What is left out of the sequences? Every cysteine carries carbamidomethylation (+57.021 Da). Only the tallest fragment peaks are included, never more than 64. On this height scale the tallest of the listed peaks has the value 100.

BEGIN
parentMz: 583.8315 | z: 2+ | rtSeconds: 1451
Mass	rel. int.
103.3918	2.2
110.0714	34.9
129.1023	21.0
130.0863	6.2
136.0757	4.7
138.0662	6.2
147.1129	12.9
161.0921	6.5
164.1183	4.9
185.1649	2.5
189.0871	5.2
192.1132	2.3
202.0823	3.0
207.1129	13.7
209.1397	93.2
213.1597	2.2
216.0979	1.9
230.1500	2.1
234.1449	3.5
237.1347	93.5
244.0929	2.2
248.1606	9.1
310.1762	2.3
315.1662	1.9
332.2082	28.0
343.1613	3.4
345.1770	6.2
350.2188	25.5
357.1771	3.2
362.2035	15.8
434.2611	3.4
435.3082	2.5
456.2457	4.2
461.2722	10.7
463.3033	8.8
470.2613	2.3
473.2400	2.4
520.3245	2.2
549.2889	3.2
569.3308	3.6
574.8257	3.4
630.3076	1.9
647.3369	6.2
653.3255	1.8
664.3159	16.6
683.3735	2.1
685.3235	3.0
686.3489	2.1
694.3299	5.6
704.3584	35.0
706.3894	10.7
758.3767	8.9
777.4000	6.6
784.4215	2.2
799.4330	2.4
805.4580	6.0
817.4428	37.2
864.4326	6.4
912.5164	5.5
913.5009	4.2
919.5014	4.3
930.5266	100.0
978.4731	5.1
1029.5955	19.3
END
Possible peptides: {"HVIIGGEVNTK": "secure, 99%"}
Chemical formula: C51H87N15O16; Mass error: +2.5 ppm; Explained intensity: 83%; Bonds covered: 9 of 10; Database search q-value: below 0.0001; Organism: Sulfurospirillum multivorans; Measured neutral mass: 1165.648 Da
Ions assigned: 930.53: y9, 237.13: b2, 209.14: a2, 817.44: y8, 704.36: y7, 110.07: Imm-H, 332.21: b3-H2O, 350.22: b3, 129.10: y1-H2O, 1029.60: y10, 362.20: y3, 147.11: y1, 461.27: y4, 706.39: b7, 248.16: y2, 463.30: b4, 130.09: y1-NH3, 647.34: y6, 345.18: y3-NH3, 805.46: b8, 912.52: y9-H2O, 919.50: b9, 913.50: y9-NH3, 343.16: internal EVN, 574.83: precursor-H2O 2+, 357.18: internal IGGE, 185.16: internal VI-CO, 435.31: a4, 799.43: y8-H2O, 213.16: internal VI, 244.09: internal GGE, 520.32: b5, 686.35: y7-H2O, 230.15: y2-H2O, 315.17: y6-H2O 2+, 216.10: internal NT, 630.31: y6-NH3

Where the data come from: The study covers Sulfurospirillum multivorans and Sulfurospirillum cavolei NBRC 109482. The sample: material: cells; extract: crude extract, short SDS gel cleanup. Cleaved with trypsin. Spectra from Orbitrap Fusion, fragmentation method HCD.